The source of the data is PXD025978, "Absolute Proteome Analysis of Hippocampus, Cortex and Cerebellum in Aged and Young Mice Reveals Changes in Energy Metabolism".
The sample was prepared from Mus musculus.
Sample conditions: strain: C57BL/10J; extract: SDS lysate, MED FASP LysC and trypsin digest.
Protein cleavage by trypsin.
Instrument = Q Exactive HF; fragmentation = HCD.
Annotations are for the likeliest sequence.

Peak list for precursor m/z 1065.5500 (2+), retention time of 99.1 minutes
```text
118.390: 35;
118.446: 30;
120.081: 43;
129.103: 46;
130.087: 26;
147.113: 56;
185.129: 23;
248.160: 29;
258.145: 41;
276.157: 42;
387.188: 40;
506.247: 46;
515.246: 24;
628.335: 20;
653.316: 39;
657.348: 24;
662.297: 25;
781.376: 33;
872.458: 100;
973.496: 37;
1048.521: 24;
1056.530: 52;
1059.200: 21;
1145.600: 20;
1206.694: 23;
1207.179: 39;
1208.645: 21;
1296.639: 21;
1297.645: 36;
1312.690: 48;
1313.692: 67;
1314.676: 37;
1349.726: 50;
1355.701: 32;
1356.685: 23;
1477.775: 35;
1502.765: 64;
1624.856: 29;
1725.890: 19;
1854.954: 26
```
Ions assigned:
mz,ion
120.08,imm(F)
129.10,y1-H2O
130.09,y1-NH3
147.11,y1
185.13,b2
258.15,y2-H2O
276.16,y2
387.19,b4
506.25,y4
515.25,b6
628.34,b7
653.32,y5
781.38,y6
872.46,y15^2+
973.50,y17^2+
1208.65,y10
1349.73,b13
1355.70,y11
1477.78,b14
1502.77,y12
1624.86,b15
1725.89,b16
1854.95,b17
Proposed sequence: LASDAGIFFTRAVQFTEEK
Match confidence: confident
Modifications: none
Formula: C97H148N24O30
Precursor error: +2.9 ppm
Backbone bonds with an ion: 12 of 18
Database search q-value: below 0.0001
Source protein: Endophilin-B2 (Sh3glb2, Q8R3V5)
Taxon: Mus musculus
Precursor neutral mass: 2129.085 Da
Residues the ladder does not order: L1-A2, S3-D4, A5-G6, T10-V13